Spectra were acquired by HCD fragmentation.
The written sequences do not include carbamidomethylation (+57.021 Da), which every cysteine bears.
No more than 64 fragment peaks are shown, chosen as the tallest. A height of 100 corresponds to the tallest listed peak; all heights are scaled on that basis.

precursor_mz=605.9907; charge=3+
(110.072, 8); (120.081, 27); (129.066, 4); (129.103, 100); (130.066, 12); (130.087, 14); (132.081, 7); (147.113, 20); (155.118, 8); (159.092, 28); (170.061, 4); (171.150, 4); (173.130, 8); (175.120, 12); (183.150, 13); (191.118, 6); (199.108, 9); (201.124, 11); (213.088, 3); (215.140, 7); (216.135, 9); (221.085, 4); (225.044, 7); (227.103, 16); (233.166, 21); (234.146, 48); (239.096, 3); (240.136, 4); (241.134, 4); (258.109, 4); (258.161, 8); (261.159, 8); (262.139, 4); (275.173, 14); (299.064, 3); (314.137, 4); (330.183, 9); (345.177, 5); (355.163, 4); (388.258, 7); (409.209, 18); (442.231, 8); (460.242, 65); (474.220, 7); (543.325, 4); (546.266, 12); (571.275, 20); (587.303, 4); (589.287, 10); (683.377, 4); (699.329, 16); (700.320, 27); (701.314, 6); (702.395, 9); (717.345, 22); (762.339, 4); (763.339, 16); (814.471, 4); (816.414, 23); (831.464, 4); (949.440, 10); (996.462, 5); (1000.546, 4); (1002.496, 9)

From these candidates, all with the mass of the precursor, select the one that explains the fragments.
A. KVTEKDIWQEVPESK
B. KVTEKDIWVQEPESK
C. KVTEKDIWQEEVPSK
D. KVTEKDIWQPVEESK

KVTEKDIWVQEPESK, candidate B. Matched b and y ions per candidate: 7 for A, 9 for B, 6 for C and 6 for D.

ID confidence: 99%
Fragment ions:
y(1)-18: 129.103
y(1)-17: 130.087
y(1): 147.113
immonium W: 159.092
internal VT-28: 173.130
internal EP-28: 199.108
internal VT: 201.124
y(2)-18: 216.135
internal EP: 227.103
y(2): 234.146
internal QE: 258.109
internal PES: 314.137
y(3)-18: 345.177
internal QEP: 355.163
y(4)-18: 442.231
y(4): 460.242
internal TEKD: 474.220
y(5)-18: 571.275
y(5): 589.287
b(6)-18: 683.377
y(6)-18: 699.329
y(6)-17: 700.320
y(6): 717.345
b(7): 814.471
y(7): 816.414
b(8): 1000.546
y(8): 1002.496